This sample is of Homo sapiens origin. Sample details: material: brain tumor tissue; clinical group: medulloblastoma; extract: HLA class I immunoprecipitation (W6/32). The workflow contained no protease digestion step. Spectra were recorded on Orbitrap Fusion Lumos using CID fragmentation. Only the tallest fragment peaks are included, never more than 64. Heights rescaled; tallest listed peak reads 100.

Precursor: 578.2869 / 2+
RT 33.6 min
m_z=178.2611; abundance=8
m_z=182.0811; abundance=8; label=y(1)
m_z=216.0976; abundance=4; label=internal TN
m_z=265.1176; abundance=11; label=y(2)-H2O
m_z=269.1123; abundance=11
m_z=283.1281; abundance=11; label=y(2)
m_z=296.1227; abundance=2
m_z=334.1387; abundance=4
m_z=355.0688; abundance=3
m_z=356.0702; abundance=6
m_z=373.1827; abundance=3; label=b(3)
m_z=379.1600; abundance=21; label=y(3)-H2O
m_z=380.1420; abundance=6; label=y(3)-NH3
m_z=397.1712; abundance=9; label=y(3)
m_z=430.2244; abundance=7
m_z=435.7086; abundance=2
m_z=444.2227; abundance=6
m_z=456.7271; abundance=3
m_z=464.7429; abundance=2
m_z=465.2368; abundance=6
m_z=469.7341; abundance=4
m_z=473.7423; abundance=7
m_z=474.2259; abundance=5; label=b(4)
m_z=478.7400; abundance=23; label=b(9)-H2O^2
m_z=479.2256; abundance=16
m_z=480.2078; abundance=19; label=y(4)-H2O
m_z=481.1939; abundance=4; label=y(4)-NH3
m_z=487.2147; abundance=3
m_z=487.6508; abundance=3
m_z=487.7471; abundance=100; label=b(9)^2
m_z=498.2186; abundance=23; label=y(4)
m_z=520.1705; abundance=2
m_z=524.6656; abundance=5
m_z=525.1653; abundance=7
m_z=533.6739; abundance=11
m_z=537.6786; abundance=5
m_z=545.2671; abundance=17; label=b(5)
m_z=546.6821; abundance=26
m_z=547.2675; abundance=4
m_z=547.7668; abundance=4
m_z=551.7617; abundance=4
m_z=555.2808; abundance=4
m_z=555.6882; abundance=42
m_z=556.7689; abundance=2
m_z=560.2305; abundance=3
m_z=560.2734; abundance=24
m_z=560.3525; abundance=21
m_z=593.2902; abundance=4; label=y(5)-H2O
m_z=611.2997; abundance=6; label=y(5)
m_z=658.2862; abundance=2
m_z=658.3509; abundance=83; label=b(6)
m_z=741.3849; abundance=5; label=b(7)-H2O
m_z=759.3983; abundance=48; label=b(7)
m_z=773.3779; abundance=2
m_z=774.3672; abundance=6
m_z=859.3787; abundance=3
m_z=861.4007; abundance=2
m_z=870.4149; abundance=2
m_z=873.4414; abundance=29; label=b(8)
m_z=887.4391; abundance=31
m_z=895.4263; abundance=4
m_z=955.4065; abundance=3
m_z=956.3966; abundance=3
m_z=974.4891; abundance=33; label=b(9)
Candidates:
* RTDTALTNTY	99%
Chemical formula: C48H78N14O19
Error: +2.1 ppm
Bond coverage: 7 of 9
Order not fixed by the main ion series: R1-D3